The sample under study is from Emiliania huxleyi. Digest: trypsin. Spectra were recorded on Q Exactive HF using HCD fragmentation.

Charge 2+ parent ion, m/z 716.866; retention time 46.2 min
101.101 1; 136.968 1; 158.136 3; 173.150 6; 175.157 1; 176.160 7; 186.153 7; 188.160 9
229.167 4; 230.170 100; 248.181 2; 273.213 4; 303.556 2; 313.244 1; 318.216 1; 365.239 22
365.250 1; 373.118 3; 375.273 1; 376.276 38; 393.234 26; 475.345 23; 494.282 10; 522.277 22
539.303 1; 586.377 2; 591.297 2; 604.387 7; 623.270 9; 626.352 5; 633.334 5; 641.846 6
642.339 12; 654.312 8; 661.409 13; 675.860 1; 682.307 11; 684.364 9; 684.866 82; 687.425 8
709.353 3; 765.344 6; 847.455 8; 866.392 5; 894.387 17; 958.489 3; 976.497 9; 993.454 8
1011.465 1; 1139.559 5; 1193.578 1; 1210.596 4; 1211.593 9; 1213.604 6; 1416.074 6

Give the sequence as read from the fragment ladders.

The precursor ion at m/z 716.866 carries charge 2+, so its neutral mass is 1431.717 Da.

For the y series, read from the C-terminus and start from water plus a proton (19.018):
y1 376.276: +357.258 = K(+229.16)
y2 475.345: +99.069 = V
y3 604.387: +129.042 = E
Last y ion to whole peptide (MH+): 828.34 = residues not identified by this step

b series, N-terminal end first, starting from the mass of a proton (1.007):
b1 393.234: +392.227 = Y with the terminal +229.16
b2 522.277: +129.043 = E
b3 682.307: +160.030 = C(+57.02)

The complement of y 604.387 lies 147.04 from b 682.307: M(+15.99)

The peptide comes out as (+229.16)-YEC(+57.02)M(+15.99)EVK(+229.16), calculated mass 1431.714 Da.

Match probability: 99%
Fragment annotation:
ion	m/z
y1	376.276
y2	475.345
y3	604.387
b1	393.234
b2	522.277
b3	682.307
y3-H2O	586.377
y4-CH4SO	687.425
y5-CH4SO	847.455
y6-CH4SO	976.497
b4-CH4SO	765.344
b5-CH4SO	894.387
b6-CH4SO	993.454
a1	365.239
a2	494.282
a3	654.312
precursor-CH4SO 2+	684.866
whole tag	230.170